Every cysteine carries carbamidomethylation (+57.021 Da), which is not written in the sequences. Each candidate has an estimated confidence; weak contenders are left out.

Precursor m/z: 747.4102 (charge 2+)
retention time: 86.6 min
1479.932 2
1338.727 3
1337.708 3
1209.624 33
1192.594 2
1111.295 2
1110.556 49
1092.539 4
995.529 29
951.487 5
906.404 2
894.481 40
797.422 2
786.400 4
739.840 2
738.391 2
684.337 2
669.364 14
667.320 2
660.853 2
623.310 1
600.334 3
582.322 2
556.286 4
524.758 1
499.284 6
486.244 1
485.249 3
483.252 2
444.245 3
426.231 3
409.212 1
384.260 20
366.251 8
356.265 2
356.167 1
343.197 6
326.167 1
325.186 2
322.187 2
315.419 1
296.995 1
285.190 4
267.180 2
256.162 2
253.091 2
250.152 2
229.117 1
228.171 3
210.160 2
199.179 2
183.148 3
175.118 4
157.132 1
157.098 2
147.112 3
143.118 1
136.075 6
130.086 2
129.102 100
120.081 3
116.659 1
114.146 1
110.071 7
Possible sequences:
* GVKVDTPLQAYFR: very strong
Chemical formula: C69H108N18O19
Error: +1.4 ppm
Backbone bonds with an ion: 10 of 12
Species: Bacillus atrophaeus
Neutral mass: 1492.806 Da
Order not shown by the fragments: G1-V2, L8-Q9
Marked peaks:
- 175.118: y1+
- 322.187: y2+
- 485.249: y3+
- 556.286: y4+
- 797.422: y6+
- 894.481: y7+
- 995.529: y8+
- 1110.556: y9+
- 1209.624: y10+
- 1337.708: y11+
- 669.364: y11++
- 157.098: b2+
- 285.190: b3+
- 384.260: b4+
- 499.284: b5+
- 600.334: b6+
- 667.320: y5-NH3+
- 1092.539: y9-H2O+
- 1192.594: y10-NH3+
- 660.853: y11-NH3++
- 267.180: b3-H2O+
- 366.251: b4-H2O+
- 582.322: b6-H2O+
- 129.102: a2+
- 356.265: a4+
- 228.171: int VK
- 343.197: int KVD
- 444.245: int KVDT
- 120.081: imm(F)
- 136.075: imm(Y)

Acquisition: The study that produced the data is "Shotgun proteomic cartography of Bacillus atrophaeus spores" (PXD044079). Sample origin: Bacillus atrophaeus ATCC 9372. Sample details: strain: ATCC 9372; material: spores; extract: SDS-PAGE single band, trypsin digest. Peptides were produced with trypsin as the protease. Tandem mass spectra were obtained on Q Exactive HF.